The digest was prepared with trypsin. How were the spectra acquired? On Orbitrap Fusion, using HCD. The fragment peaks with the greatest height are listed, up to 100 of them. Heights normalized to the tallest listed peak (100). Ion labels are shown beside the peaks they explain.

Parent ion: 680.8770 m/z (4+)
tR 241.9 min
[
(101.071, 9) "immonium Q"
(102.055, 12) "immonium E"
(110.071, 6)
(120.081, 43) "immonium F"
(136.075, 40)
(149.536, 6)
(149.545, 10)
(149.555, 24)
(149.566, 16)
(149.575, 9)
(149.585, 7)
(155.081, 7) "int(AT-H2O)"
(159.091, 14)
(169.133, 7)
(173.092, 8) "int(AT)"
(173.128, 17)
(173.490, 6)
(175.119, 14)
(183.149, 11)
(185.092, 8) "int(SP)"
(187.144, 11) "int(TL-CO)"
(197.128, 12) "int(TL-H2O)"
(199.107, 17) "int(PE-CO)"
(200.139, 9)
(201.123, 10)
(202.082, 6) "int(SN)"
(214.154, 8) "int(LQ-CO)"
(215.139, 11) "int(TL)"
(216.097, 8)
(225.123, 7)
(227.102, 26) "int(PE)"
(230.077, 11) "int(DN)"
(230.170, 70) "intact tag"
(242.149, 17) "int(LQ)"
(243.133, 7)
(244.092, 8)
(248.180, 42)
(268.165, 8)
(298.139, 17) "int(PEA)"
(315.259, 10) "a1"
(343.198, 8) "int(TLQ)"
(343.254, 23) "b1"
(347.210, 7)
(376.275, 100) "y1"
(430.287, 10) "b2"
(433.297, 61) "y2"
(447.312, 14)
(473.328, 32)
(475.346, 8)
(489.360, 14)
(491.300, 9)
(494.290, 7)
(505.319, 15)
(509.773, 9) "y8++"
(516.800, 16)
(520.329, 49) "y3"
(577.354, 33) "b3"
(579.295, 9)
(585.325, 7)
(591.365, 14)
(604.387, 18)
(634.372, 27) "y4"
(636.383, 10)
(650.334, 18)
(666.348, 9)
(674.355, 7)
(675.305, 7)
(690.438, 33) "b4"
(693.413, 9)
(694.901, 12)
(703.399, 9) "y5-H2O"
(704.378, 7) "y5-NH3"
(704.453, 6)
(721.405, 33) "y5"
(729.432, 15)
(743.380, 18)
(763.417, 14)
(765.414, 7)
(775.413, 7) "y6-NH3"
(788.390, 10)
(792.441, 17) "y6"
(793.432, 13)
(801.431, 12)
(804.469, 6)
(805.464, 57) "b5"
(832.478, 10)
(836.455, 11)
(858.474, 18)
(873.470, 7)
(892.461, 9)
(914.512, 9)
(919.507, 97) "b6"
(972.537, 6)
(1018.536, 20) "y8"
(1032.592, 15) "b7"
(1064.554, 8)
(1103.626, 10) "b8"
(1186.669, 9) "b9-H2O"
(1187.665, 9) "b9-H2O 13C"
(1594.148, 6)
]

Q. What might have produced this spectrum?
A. (tmt)-ISFIDNIATLQLGSPEASNSGK(tmt) [almost certain, 99%]

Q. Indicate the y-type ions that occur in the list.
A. y1, y2, y3, y4, y5, y6 and y8.

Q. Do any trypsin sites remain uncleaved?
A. None.